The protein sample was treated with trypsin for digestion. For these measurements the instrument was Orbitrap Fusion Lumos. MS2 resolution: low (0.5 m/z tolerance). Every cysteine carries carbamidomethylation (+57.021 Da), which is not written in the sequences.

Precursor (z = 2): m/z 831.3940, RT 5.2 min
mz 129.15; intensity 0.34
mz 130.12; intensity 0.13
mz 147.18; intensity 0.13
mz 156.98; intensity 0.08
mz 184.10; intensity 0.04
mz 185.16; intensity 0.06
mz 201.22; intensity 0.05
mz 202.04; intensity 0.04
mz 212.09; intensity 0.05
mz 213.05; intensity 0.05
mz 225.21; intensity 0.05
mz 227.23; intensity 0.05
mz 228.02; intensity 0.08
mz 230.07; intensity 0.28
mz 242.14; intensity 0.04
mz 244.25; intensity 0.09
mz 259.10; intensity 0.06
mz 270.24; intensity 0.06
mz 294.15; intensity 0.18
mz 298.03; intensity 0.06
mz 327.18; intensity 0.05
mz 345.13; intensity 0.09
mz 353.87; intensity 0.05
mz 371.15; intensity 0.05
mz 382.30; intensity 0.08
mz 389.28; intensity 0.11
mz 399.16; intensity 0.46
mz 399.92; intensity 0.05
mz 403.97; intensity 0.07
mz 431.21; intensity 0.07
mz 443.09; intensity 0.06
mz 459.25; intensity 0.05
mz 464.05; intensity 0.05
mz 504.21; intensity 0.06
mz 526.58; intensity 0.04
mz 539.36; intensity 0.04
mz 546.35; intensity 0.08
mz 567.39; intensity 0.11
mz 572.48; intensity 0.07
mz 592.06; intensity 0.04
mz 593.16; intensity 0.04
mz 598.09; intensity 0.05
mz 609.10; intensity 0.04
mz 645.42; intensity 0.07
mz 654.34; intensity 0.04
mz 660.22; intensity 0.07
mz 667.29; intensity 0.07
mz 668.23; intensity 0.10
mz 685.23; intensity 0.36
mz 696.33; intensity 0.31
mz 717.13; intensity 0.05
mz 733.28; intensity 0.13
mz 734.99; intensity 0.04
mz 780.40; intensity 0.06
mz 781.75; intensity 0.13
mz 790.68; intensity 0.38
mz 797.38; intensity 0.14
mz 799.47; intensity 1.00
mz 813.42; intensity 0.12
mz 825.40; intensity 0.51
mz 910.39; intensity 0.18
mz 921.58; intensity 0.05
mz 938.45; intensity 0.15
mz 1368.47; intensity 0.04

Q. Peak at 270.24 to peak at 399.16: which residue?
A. The gap amounts to 128.92; the matching residue is glutamate (E) at residue mass 129.04.

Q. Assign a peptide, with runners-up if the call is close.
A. RIEPAEELNSNDM[+15.9949]K - 99%

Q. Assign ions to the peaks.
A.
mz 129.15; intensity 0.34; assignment a1
mz 130.12; intensity 0.13; assignment ?
mz 147.18; intensity 0.13; assignment y1
mz 156.98; intensity 0.08; assignment ?
mz 184.10; intensity 0.04; assignment ?
mz 185.16; intensity 0.06; assignment ?
mz 201.22; intensity 0.05; assignment ?
mz 202.04; intensity 0.04; assignment ?
mz 212.09; intensity 0.05; assignment ?
mz 213.05; intensity 0.05; assignment ?
mz 225.21; intensity 0.05; assignment ?
mz 227.23; intensity 0.05; assignment ?
mz 228.02; intensity 0.08; assignment ?
mz 230.07; intensity 0.28; assignment ?
mz 242.14; intensity 0.04; assignment a2
mz 244.25; intensity 0.09; assignment ?
mz 259.10; intensity 0.06; assignment ?
mz 270.24; intensity 0.06; assignment b2
mz 294.15; intensity 0.18; assignment y2
mz 298.03; intensity 0.06; assignment ?
mz 327.18; intensity 0.05; assignment ?
mz 345.13; intensity 0.09; assignment ?
mz 353.87; intensity 0.05; assignment ?
mz 371.15; intensity 0.05; assignment a3
mz 382.30; intensity 0.08; assignment b3-NH3
mz 389.28; intensity 0.11; assignment ?
mz 399.16; intensity 0.46; assignment b3
mz 399.92; intensity 0.05; assignment ?
mz 403.97; intensity 0.07; assignment ?
mz 431.21; intensity 0.07; assignment ?
mz 443.09; intensity 0.06; assignment ?
mz 459.25; intensity 0.05; assignment ?
mz 464.05; intensity 0.05; assignment ?
mz 504.21; intensity 0.06; assignment ?
mz 526.58; intensity 0.04; assignment ?
mz 539.36; intensity 0.04; assignment a5
mz 546.35; intensity 0.08; assignment ?
mz 567.39; intensity 0.11; assignment b5
mz 572.48; intensity 0.07; assignment ?
mz 592.06; intensity 0.04; assignment ?
mz 593.16; intensity 0.04; assignment y5-NH3
mz 598.09; intensity 0.05; assignment ?
mz 609.10; intensity 0.04; assignment ?
mz 645.42; intensity 0.07; assignment ?
mz 654.34; intensity 0.04; assignment ?
mz 660.22; intensity 0.07; assignment ?
mz 667.29; intensity 0.07; assignment ?
mz 668.23; intensity 0.10; assignment a6
mz 685.23; intensity 0.36; assignment b12^2
mz 696.33; intensity 0.31; assignment b6
mz 717.13; intensity 0.05; assignment ?
mz 733.28; intensity 0.13; assignment ?
mz 734.99; intensity 0.04; assignment ?
mz 780.40; intensity 0.06; assignment ?
mz 781.75; intensity 0.13; assignment ?
mz 790.68; intensity 0.38; assignment ?
mz 797.38; intensity 0.14; assignment a7
mz 799.47; intensity 1.00; assignment ?
mz 813.42; intensity 0.12; assignment ?
mz 825.40; intensity 0.51; assignment b7
mz 910.39; intensity 0.18; assignment a8
mz 921.58; intensity 0.05; assignment b8-NH3
mz 938.45; intensity 0.15; assignment b8
mz 1368.47; intensity 0.04; assignment ?